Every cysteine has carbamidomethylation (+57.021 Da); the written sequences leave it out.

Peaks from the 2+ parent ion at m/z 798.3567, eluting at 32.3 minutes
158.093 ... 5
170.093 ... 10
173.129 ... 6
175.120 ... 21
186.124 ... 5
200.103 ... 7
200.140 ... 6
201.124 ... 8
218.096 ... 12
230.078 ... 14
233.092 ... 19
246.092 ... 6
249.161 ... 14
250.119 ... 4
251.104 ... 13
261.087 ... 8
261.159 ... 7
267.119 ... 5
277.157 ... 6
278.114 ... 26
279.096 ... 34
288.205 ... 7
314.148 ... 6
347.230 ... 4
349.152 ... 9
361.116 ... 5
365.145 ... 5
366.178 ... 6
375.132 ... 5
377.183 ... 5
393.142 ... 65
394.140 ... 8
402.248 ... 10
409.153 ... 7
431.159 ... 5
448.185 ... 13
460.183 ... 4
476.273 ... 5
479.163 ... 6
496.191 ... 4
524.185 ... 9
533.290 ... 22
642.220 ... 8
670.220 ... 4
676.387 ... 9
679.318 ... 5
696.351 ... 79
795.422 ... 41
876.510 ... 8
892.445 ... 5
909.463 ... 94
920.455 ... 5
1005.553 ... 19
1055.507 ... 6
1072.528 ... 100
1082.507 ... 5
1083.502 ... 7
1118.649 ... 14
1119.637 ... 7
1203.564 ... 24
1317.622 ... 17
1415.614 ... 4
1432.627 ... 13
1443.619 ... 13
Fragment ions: 158.093 -> y1-NH3 | 175.120 -> y1 | 218.096 -> NM-CO internal | 230.078 -> DN internal | 246.092 -> NM internal | 250.119 -> YN-CO internal | 251.104 -> a2 | 261.087 -> b2-H2O | 278.114 -> YN internal | 279.096 -> b2 | 288.205 -> y2 | 361.116 -> DNM internal | 365.145 -> a3 | 375.132 -> b3-H2O | 377.183 -> YNV internal | 393.142 -> b3 | 402.248 -> y3 | 409.153 -> NMY internal | 496.191 -> a4 | 524.185 -> b4 | 533.290 -> y4 | 670.220 -> b5-NH3 | 679.318 -> y5-NH3 | 696.351 -> y5 | 795.422 -> y6 | 892.445 -> y7-NH3 | 909.463 -> y7 | 1055.507 -> y8-NH3 | 1072.528 -> y8 | 1203.564 -> y9 | 1317.622 -> y10 | 1415.614 -> y11-NH3 | 1432.627 -> y11
ID: YDNMYNVYMNLR [99%]
Modifications: none
Elemental formula: C70H102N18O21S2
Theoretical neutral mass: 1594.6908 Da
Precursor mass error: +5.0 ppm
Explained intensity: 73%
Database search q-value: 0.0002
Measured neutral mass: 1594.699 Da
Order not shown by the fragments: none

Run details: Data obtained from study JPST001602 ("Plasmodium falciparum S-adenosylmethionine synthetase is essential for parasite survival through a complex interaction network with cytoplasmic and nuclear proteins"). Conditions of this sample: organism: Plasmodium falciparum; strain: NF54; extract: streptavidin pull-down of biotinylated proteins; method: nanoLC-MS/MS Orbitrap Exploris 480 DDA positive mode. Digest: trypsin. The data were collected using HCD fragmentation.